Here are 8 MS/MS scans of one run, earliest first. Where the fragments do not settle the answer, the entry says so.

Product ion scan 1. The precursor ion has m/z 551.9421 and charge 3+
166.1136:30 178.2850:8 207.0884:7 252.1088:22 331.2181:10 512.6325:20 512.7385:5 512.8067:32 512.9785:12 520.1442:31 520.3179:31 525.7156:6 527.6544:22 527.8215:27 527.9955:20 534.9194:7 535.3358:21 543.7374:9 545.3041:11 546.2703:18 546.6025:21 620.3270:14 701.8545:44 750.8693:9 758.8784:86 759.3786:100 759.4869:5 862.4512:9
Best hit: HNYYTSISK(gg)DRR
Confidence: 90%
Interpreted peaks:
166.1136 30 y2(2+)
178.2850 8 unknown
207.0884 7 unknown
252.1088 22 b2
331.2181 10 y2
512.6325 20 unknown
512.7385 5 unknown
512.8067 32 unknown
512.9785 12 unknown
520.1442 31 unknown
520.3179 31 unknown
525.7156 6 unknown
527.6544 22 unknown
527.8215 27 unknown
527.9955 20 unknown
534.9194 7 unknown
535.3358 21 unknown
543.7374 9 unknown
545.3041 11 unknown
546.2703 18 p-NH3(3+)
546.6025 21 p-NH3(3+) M+1
620.3270 14 y9(2+)
701.8545 44 y10(2+)
750.8693 9 unknown
758.8784 86 y11(2+)
759.3786 100 y11(2+) M+1
759.4869 5 unknown
862.4512 9 unknown

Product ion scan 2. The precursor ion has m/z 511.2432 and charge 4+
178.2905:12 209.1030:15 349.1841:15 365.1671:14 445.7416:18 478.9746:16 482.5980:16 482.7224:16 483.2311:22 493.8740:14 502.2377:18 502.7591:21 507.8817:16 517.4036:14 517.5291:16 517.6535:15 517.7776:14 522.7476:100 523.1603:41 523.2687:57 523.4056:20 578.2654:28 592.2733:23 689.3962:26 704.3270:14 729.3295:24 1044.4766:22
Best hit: HASK(gg)PSFEPAFHQDSSR
Confidence: 90%
Interpreted peaks:
178.2905 12 unknown
209.1030 15 b2
349.1841 15 y3
365.1671 14 y6(2+)
445.7416 18 unknown
478.9746 16 unknown
482.5980 16 unknown
482.7224 16 unknown
483.2311 22 unknown
493.8740 14 unknown
502.2377 18 y13(3+)
502.7591 21 unknown
507.8817 16 unknown
517.4036 14 unknown
517.5291 16 unknown
517.6535 15 unknown
517.7776 14 unknown
522.7476 100 y9(2+)
523.1603 41 unknown
523.2687 57 unknown
523.4056 20 unknown
578.2654 28 y10-H2O(2+)
592.2733 23 y5
689.3962 26 unknown
704.3270 14 y12(2+)
729.3295 24 y6
1044.4766 22 y9

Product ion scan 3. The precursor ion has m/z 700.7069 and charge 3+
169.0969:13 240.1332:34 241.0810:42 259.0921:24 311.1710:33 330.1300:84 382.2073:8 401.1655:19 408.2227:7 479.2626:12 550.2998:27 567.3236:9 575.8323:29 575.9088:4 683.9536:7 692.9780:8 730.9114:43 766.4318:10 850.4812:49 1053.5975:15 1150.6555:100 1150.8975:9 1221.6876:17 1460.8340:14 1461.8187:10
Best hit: (ac)-SEAAPAAPAAAPPAEKAPAK(gg)K
Confidence: 65%
Not ruled out: (ac)-SEAAPAAPAAAPPAEK(gg)APAKK (confidence 25%)
These differ only in where the modification sits.
Interpreted peaks (best match):
169.0969 13 internal-AP
240.1332 34 internal-AAP
241.0810 42 b2-H2O
259.0921 24 b2
311.1710 33 internal-AAPA
330.1300 84 b3
382.2073 8 unknown
401.1655 19 b4
408.2227 7 internal-PAAPA
479.2626 12 internal-PAAPAA
550.2998 27 unknown
567.3236 9 y10-NH3(2+)
575.8323 29 y10(2+)
575.9088 4 unknown
683.9536 7 unknown
692.9780 8 unknown
730.9114 43 y14(2+)
766.4318 10 y15(2+)
850.4812 49 y17(2+)
1053.5975 15 y9
1150.6555 100 y10
1150.8975 9 unknown
1221.6876 17 y11
1460.8340 14 y14
1461.8187 10 unknown

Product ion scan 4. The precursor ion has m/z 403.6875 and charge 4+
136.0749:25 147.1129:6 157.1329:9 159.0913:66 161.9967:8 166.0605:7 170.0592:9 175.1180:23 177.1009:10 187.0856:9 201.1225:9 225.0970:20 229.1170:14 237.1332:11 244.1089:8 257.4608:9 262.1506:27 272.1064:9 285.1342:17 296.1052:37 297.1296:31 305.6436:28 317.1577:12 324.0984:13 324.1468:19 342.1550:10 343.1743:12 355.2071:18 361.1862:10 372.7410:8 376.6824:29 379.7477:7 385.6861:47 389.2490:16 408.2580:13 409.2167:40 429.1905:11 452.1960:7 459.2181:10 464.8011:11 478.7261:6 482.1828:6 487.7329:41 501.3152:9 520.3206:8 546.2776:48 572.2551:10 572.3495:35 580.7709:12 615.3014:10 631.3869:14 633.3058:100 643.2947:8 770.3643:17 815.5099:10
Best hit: KC(cam)YWGFHSHFSR
Confidence: 99%
Interpreted peaks:
136.0749 25 immonium Y
147.1129 6 unknown
157.1329 9 unknown
159.0913 66 immonium W
161.9967 8 unknown
166.0605 7 unknown
170.0592 9 unknown
175.1180 23 y1
177.1009 10 unknown
187.0856 9 unknown
201.1225 9 unknown
225.0970 20 internal-HS
229.1170 14 unknown
237.1332 11 unknown
244.1089 8 internal-WG
257.4608 9 y6(3+)
262.1506 27 y2
272.1064 9 b2-NH3
285.1342 17 internal-FH
296.1052 37 internal-C(cam)Y-CO
297.1296 31 unknown
305.6436 28 unknown
317.1577 12 y5(2+)
324.0984 13 internal-C(cam)Y
324.1468 19 unknown
342.1550 10 internal-GFH
343.1743 12 unknown
355.2071 18 unknown
361.1862 10 unknown
372.7410 8 unknown
376.6824 29 y6-H2O(2+)
379.7477 7 unknown
385.6861 47 y6(2+)
389.2490 16 unknown
408.2580 13 unknown
409.2167 40 y3
429.1905 11 unknown
452.1960 7 b3
459.2181 10 y7(2+)
464.8011 11 unknown
478.7261 6 y8-H2O(2+)
482.1828 6 unknown
487.7329 41 y8(2+)
501.3152 9 unknown
520.3206 8 unknown
546.2776 48 y4
572.2551 10 y9-NH3(2+)
572.3495 35 unknown
580.7709 12 y9(2+)
615.3014 10 y5-H2O
631.3869 14 unknown
633.3058 100 y5
643.2947 8 unknown
770.3643 17 y6
815.5099 10 unknown

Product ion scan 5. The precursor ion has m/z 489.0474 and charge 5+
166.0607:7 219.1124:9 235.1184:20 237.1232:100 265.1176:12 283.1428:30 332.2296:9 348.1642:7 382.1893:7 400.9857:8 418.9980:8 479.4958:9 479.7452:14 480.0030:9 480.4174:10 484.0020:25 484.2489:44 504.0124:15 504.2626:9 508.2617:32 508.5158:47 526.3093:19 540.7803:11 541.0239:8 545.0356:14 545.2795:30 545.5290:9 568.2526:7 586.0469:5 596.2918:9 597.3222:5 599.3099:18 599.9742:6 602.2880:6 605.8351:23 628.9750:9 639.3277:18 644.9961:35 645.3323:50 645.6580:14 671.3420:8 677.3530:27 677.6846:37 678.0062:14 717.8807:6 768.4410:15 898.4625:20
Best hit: TYFPHFDVSHGSAQVK(gg)GHGKK
Confidence: 90%
Interpreted peaks:
166.0607 7 unknown
219.1124 9 unknown
235.1184 20 unknown
237.1232 100 a2
265.1176 12 b2
283.1428 30 unknown
332.2296 9 y3
348.1642 7 unknown
382.1893 7 internal-FPH
400.9857 8 unknown
418.9980 8 unknown
479.4958 9 unknown
479.7452 14 unknown
480.0030 9 unknown
480.4174 10 unknown
484.0020 25 unknown
484.2489 44 unknown
504.0124 15 unknown
504.2626 9 unknown
508.2617 32 unknown
508.5158 47 unknown
526.3093 19 y5
540.7803 11 unknown
541.0239 8 unknown
545.0356 14 unknown
545.2795 30 unknown
545.5290 9 unknown
568.2526 7 unknown
586.0469 5 unknown
596.2918 9 unknown
597.3222 5 y11-NH3(2+)
599.3099 18 y16(3+)
599.9742 6 unknown
602.2880 6 unknown
605.8351 23 y11(2+)
628.9750 9 unknown
639.3277 18 unknown
644.9961 35 y17(3+)
645.3323 50 y17(3+) M+1
645.6580 14 unknown
671.3420 8 unknown
677.3530 27 y18(3+)
677.6846 37 y18(3+) M+1
678.0062 14 unknown
717.8807 6 y13(2+)
768.4410 15 y6
898.4625 20 y16(2+)

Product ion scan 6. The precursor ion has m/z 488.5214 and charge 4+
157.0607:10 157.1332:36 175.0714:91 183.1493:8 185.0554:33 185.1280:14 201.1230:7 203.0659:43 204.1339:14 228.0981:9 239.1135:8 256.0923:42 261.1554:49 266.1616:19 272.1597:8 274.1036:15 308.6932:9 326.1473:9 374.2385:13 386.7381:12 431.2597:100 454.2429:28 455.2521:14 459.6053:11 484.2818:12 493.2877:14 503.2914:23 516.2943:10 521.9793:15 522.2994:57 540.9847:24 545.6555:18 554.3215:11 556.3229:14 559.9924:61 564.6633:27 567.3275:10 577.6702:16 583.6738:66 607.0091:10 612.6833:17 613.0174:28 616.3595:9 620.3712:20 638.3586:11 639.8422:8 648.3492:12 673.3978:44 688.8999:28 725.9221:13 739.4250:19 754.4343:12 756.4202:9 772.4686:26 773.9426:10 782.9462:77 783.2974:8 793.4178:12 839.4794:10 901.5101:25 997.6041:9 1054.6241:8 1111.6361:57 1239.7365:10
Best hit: DSALSTHKPIEVK(gg)GLGGK
Confidence: 99%
Interpreted peaks:
157.0607 10 unknown
157.1332 36 internal-AL-CO
175.0714 91 a2
183.1493 8 unknown
185.0554 33 b2-H2O
185.1280 14 internal-AL
201.1230 7 internal-LS
203.0659 43 b2
204.1339 14 y2
228.0981 9 unknown
239.1135 8 internal-TH
256.0923 42 b3-H2O
261.1554 49 y3
266.1616 19 internal-HK
272.1597 8 internal-SAL
274.1036 15 b3
308.6932 9 unknown
326.1473 9 internal-STH
374.2385 13 y4
386.7381 12 y7(2+)
431.2597 100 y5
454.2429 28 internal-STHK
455.2521 14 unknown
459.6053 11 y12(3+)
484.2818 12 unknown
493.2877 14 y13(3+)
503.2914 23 unknown
516.2943 10 unknown
521.9793 15 unknown
522.2994 57 y14(3+)
540.9847 24 unknown
545.6555 18 unknown
554.3215 11 unknown
556.3229 14 y10(2+)
559.9924 61 y15(3+)
564.6633 27 unknown
567.3275 10 unknown
577.6702 16 unknown
583.6738 66 y16(3+)
607.0091 10 unknown
612.6833 17 y17(3+)
613.0174 28 y17(3+) M+1
616.3595 9 unknown
620.3712 20 y11(2+)
638.3586 11 unknown
639.8422 8 b12(2+)
648.3492 12 unknown
673.3978 44 y6
688.8999 28 y12(2+)
725.9221 13 unknown
739.4250 19 y13(2+)
754.4343 12 unknown
756.4202 9 unknown
772.4686 26 y7
773.9426 10 y14-H2O(2+)
782.9462 77 y14(2+)
783.2974 8 unknown
793.4178 12 unknown
839.4794 10 y15(2+)
901.5101 25 y8
997.6041 9 unknown
1054.6241 8 unknown
1111.6361 57 y10
1239.7365 10 y11

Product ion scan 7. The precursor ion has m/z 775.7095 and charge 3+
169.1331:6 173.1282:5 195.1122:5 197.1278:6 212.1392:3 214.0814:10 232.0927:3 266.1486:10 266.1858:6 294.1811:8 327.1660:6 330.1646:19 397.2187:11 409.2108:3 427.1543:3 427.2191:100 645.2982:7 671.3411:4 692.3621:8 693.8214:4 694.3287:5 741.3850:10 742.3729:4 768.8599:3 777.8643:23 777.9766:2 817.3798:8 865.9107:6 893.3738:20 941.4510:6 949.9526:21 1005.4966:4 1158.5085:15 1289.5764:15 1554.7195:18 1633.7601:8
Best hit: GSSLPGK(gg)PSSPHSGQDPPAPPVD
Confidence: 90%
Interpreted peaks:
169.1331 6 internal-PV-CO
173.1282 5 unknown
195.1122 5 internal-PP
197.1278 6 internal-PV
212.1392 3 unknown
214.0814 10 b3-H2O
232.0927 3 b3
266.1486 10 internal-PPA
266.1858 6 unknown
294.1811 8 internal-PPV
327.1660 6 b4-H2O
330.1646 19 y3
397.2187 11 internal-PGK(gg)
409.2108 3 y4-H2O
427.1543 3 unknown
427.2191 100 y4
645.2982 7 unknown
671.3411 4 unknown
692.3621 8 y7
693.8214 4 unknown
694.3287 5 unknown
741.3850 10 b7
742.3729 4 unknown
768.8599 3 unknown
777.8643 23 unknown
777.9766 2 unknown
817.3798 8 b16(2+)
865.9107 6 b17(2+)
893.3738 20 unknown
941.4510 6 b19-NH3(2+)
949.9526 21 b19(2+)
1005.4966 4 unknown
1158.5085 15 unknown
1289.5764 15 unknown
1554.7195 18 unknown
1633.7601 8 b16

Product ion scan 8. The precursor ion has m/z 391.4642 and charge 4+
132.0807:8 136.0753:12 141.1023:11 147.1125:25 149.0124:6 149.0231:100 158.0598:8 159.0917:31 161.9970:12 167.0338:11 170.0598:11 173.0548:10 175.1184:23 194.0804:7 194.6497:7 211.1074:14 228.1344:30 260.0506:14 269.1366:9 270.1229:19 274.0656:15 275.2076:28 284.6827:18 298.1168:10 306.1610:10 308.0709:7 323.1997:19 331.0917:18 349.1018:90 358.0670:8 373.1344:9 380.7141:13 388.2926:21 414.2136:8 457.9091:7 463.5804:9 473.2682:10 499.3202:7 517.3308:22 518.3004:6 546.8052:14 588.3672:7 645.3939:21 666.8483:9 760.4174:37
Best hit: VQWFK(gg)DGAEIKK
Confidence: 99%
Interpreted peaks:
132.0807 8 unknown
136.0753 12 unknown
141.1023 11 unknown
147.1125 25 y1
149.0124 6 unknown
149.0231 100 unknown
158.0598 8 unknown
159.0917 31 immonium W
161.9970 12 unknown
167.0338 11 unknown
170.0598 11 unknown
173.0548 10 unknown
175.1184 23 unknown
194.0804 7 unknown
194.6497 7 y3(2+)
211.1074 14 b2-NH3
228.1344 30 b2
260.0506 14 unknown
269.1366 9 unknown
270.1229 19 unknown
274.0656 15 unknown
275.2076 28 y2
284.6827 18 unknown
298.1168 10 unknown
306.1610 10 unknown
308.0709 7 unknown
323.1997 19 y6(2+)
331.0917 18 unknown
349.1018 90 unknown
358.0670 8 unknown
373.1344 9 internal-DGAE
380.7141 13 y7(2+)
388.2926 21 y3
414.2136 8 b3
457.9091 7 unknown
463.5804 9 unknown
473.2682 10 unknown
499.3202 7 y4-H2O
517.3308 22 y4
518.3004 6 unknown
546.8052 14 unknown
588.3672 7 y5
645.3939 21 y6
666.8483 9 unknown
760.4174 37 y7

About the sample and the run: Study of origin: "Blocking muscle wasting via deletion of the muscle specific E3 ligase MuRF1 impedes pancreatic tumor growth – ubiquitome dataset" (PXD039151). The material is from Mus musculus. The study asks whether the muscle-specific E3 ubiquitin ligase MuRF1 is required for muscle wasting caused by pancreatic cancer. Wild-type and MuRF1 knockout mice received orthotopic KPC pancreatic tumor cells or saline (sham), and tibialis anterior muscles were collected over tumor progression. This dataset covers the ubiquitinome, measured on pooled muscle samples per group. Sample conditions: material: tibialis anterior muscle (pooled); extract: diGly (K-ε-GG) ubiquitin remnant peptide enrichment. Digestion was done with trypsin. Acquired on Orbitrap Fusion Lumos with HCD.